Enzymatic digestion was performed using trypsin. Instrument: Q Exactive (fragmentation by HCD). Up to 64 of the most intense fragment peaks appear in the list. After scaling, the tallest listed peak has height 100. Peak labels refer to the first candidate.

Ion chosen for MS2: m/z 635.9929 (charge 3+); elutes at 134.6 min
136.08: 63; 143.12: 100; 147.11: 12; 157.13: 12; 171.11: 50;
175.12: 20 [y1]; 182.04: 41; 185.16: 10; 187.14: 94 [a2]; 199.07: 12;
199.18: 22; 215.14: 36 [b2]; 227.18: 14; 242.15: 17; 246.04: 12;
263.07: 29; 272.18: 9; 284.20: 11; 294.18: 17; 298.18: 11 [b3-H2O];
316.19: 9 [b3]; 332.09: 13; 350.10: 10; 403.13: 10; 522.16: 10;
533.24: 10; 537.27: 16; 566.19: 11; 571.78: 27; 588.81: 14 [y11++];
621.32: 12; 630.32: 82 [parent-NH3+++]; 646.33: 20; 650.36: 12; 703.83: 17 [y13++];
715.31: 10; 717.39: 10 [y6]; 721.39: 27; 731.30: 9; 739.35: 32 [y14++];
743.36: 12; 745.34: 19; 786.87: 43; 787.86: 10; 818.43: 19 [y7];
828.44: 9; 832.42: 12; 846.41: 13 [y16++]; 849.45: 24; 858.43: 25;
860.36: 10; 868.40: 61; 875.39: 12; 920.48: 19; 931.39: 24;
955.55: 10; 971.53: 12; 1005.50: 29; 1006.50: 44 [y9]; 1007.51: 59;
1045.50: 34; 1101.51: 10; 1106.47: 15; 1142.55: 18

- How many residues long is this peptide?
  The peptide is 18 residues long.

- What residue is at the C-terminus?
  Residue: arginine (R).

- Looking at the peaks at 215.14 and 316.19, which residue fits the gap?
  The separation is 101.05, consistent with threonine (T) at residue mass 101.05.

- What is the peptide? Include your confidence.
  TLTIADN[Deamidated]GIGMTADEVKR (0.98)

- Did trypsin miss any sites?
  Cleavage was missed after K17, for a total of 1.

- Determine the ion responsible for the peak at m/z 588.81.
  Peak at m/z 588.81, assigned y11++: the last 11 residues (GIGMTADEVKR), charge 2+.